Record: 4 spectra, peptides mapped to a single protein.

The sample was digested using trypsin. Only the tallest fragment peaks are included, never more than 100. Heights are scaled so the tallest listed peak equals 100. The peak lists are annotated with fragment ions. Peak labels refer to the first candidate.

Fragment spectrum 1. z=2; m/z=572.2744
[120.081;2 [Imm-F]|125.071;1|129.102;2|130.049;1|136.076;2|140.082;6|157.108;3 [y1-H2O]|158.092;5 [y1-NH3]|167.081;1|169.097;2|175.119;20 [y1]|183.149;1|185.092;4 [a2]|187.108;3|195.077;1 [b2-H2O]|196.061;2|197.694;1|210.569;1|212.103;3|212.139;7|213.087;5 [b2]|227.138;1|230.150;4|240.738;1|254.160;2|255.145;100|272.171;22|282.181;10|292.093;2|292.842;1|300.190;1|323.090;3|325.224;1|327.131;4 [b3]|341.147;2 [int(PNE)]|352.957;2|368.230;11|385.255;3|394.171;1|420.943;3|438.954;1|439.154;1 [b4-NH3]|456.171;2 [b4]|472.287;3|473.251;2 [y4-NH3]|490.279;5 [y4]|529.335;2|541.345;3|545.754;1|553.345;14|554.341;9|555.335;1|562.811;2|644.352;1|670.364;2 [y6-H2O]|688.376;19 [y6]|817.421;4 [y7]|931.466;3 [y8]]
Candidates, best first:
1. DPNEPTPAFR: almost certain

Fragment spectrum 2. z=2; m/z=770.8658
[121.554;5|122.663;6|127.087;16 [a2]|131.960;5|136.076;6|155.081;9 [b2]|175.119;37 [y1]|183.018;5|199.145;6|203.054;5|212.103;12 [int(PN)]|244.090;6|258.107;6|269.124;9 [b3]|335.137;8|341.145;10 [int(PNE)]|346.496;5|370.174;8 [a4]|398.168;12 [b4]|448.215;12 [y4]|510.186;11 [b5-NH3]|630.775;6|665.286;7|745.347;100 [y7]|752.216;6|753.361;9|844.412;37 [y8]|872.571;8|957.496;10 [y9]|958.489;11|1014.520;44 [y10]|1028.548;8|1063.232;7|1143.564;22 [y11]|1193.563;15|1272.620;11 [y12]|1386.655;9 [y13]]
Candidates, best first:
1. GPNEEGIVPAEASDR: almost certain

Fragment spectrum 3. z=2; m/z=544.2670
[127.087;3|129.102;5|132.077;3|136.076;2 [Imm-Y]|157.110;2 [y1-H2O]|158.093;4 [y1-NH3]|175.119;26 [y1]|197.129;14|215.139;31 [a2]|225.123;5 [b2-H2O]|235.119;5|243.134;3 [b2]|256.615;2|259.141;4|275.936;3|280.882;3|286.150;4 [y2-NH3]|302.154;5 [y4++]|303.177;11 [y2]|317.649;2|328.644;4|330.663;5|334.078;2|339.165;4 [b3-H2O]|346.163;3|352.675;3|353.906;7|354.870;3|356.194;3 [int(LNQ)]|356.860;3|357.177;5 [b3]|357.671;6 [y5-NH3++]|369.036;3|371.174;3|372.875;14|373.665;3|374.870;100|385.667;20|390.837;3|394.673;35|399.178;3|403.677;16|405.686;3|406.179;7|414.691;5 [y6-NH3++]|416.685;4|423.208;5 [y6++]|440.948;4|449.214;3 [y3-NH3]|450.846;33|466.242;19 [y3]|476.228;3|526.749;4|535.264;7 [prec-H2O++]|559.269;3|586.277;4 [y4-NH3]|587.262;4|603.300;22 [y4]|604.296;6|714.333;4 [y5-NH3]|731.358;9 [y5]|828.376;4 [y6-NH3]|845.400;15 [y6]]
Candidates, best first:
1. ELNQHYQR: almost certain

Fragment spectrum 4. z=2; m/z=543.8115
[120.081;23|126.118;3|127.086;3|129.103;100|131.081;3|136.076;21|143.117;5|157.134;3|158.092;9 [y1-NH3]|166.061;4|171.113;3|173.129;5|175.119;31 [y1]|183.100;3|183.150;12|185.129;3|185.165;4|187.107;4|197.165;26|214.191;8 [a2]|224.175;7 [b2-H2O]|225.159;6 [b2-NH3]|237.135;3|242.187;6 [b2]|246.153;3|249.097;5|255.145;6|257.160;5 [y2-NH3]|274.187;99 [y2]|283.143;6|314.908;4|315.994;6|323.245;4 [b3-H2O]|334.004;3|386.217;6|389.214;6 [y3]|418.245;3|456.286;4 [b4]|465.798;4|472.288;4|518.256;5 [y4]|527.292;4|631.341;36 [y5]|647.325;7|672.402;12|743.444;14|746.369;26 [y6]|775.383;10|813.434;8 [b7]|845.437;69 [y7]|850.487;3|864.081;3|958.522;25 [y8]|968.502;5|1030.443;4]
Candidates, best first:
1. KIVDLEDVR: almost certain

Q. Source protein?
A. Dynein (PTSG_09935, F2UNK1, Salpingoeca rosetta).